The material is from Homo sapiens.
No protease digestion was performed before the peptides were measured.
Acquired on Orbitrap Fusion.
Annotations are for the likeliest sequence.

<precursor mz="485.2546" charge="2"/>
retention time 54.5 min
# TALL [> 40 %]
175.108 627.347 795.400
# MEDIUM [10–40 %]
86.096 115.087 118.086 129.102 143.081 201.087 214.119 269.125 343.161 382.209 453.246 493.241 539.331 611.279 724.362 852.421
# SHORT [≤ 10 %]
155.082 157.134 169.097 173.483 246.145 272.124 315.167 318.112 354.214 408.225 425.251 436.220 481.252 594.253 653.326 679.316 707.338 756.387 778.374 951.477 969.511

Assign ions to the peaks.
86.10 imm. L/I, 115.09 a2, 118.09 y1, 143.08 b2, 155.08 PG internal, 175.11 y2, 201.09 AE internal, 214.12 b3, 246.15 y3, 269.13 PGN internal, 272.12 AAE internal, 315.17 a4, 343.16 b4, 382.21 PGNL internal, 453.25 PGNLA internal, 594.25 b7-NH3, 611.28 b7, 627.35 y7, 707.34 b8-NH3, 724.36 b8, 756.39 y8, 778.37 b9-NH3, 795.40 b9, 852.42 b10

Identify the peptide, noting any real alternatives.
AAAEPGNLAGV (99%)

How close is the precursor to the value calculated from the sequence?
Since the calculated m/z is 485.2536, the error works out to +2.0 ppm.

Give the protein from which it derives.
Cytosolic Fe-S cluster assembly factor NUBP2 (NUBP2, Q9Y5Y2), residues 3 to 13.